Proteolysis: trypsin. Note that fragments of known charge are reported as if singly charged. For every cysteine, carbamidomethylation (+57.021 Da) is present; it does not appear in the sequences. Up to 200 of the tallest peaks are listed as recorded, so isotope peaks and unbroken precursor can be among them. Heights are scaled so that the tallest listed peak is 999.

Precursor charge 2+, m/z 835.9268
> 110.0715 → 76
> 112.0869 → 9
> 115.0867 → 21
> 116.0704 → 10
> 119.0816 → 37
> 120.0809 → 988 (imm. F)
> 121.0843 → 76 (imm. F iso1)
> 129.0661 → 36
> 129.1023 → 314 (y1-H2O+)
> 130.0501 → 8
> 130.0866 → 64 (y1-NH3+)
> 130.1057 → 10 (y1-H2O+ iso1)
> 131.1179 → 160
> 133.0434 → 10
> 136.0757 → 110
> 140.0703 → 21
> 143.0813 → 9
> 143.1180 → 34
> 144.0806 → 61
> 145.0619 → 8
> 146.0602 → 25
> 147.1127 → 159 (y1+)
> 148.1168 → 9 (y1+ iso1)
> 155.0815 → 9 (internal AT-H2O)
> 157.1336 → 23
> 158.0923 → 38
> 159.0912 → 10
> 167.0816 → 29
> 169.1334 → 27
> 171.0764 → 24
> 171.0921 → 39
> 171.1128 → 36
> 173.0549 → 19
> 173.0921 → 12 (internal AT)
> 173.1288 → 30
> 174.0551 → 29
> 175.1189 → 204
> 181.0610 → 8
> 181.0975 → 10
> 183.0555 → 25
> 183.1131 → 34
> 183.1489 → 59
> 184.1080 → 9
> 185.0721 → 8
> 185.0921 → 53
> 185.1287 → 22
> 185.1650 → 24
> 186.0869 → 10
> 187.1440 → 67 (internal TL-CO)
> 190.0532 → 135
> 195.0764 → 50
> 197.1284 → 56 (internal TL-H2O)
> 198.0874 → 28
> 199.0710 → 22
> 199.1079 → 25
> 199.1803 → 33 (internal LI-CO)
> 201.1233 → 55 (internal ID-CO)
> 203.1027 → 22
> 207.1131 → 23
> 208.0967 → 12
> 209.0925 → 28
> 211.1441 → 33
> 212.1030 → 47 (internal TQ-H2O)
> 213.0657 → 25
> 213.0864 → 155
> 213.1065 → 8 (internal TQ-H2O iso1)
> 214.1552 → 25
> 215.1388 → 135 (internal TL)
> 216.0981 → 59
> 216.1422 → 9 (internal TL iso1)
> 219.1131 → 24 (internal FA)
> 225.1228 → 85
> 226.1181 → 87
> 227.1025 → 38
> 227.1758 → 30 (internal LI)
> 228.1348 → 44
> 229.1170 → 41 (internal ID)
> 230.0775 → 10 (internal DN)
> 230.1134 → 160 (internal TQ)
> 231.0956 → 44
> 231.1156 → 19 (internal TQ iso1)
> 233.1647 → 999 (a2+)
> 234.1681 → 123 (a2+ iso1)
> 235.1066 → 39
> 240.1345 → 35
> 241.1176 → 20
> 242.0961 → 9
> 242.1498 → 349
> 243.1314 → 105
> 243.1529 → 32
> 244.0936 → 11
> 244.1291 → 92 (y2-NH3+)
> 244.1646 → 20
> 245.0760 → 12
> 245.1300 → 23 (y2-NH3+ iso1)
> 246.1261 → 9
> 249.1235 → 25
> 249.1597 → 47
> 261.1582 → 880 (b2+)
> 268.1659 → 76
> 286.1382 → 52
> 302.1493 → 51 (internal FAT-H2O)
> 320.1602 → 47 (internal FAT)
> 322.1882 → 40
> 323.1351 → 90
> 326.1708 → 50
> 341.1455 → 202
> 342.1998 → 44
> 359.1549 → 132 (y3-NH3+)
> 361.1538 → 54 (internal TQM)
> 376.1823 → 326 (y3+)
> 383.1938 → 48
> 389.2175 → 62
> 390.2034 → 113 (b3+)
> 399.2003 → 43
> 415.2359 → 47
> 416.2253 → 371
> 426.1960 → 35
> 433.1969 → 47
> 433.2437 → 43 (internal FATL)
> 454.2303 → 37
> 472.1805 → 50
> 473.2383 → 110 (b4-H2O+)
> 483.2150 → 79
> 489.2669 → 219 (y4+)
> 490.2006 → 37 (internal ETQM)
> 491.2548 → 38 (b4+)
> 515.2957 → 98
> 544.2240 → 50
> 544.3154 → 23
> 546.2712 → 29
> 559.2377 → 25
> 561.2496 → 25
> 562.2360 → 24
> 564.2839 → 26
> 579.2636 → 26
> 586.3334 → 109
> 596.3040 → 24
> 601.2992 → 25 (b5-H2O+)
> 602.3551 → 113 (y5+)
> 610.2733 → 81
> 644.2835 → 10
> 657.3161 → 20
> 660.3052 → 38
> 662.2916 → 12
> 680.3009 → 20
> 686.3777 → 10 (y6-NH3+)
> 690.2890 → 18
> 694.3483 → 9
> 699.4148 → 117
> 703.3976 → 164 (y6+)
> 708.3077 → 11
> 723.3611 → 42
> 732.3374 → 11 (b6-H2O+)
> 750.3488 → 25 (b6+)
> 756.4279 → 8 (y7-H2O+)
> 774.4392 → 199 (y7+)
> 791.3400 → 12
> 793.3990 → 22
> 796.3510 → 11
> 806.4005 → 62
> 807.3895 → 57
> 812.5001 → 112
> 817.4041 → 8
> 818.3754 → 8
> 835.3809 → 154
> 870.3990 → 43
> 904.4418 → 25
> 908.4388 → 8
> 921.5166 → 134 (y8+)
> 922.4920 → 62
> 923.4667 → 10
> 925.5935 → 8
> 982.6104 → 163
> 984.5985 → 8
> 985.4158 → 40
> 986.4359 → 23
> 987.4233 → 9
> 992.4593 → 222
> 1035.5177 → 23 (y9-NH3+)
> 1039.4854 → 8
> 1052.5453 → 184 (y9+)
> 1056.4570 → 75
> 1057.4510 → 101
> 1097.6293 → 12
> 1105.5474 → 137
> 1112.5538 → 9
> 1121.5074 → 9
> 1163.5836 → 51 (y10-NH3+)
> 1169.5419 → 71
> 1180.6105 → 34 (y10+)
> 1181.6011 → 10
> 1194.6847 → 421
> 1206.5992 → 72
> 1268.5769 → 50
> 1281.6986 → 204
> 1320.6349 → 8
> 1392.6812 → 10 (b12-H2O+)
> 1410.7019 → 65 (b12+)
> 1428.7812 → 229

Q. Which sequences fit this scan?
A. FLETQMFATLIDNK - near certain

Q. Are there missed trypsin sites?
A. No site was missed.

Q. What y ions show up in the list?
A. y1, y3, y4, y5, y6, y7, y8, y9 and y10.